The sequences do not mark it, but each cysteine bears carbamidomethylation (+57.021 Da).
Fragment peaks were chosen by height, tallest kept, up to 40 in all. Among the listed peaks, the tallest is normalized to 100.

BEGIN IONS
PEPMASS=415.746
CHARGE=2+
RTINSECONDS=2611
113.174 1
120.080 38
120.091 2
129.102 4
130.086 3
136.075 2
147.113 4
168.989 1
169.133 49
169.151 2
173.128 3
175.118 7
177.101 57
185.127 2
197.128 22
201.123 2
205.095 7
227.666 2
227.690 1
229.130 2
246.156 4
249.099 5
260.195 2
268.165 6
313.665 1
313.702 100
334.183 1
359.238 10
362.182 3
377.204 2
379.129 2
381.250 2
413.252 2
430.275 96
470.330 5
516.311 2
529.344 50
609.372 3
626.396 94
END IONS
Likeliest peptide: GFPVALAR
Estimated confidence: 99%
Competing matches: none
Theoretical neutral mass: 829.4810 Da
Matched intensity: 92%
Bonds covered: 6 of 7
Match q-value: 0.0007
Protein match: Myeloperoxidase (MPO, P05164)
Location: 221-228
Taxon: Homo sapiens
Cleavage: one end was not made by the enzyme
Residues whose order the peaks leave open: G1-F2
Fragment annotation: 120.08 is F immonium | 169.13 is PV-CO internal | 175.12 is y1 | 177.10 is a2 | 185.13 is AL internal | 197.13 is PV internal | 205.10 is b2 | 229.13 is y2-NH3 | 246.16 is y2 | 268.17 is PVA internal | 313.70 is y6++ | 359.24 is y3 | 381.25 is PVAL internal | 413.25 is y4-NH3 | 430.28 is y4 | 529.34 is y5 | 609.37 is y6-NH3 | 626.40 is y6

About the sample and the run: The sample under study is from Homo sapiens. Sample conditions: material: colon biopsy tissue; clinical group: severe ulcerative colitis; treatment: none (no infliximab history). Cleavage enzyme: trypsin. Mass spectrometer Orbitrap Exploris 480, fragmentation HCD.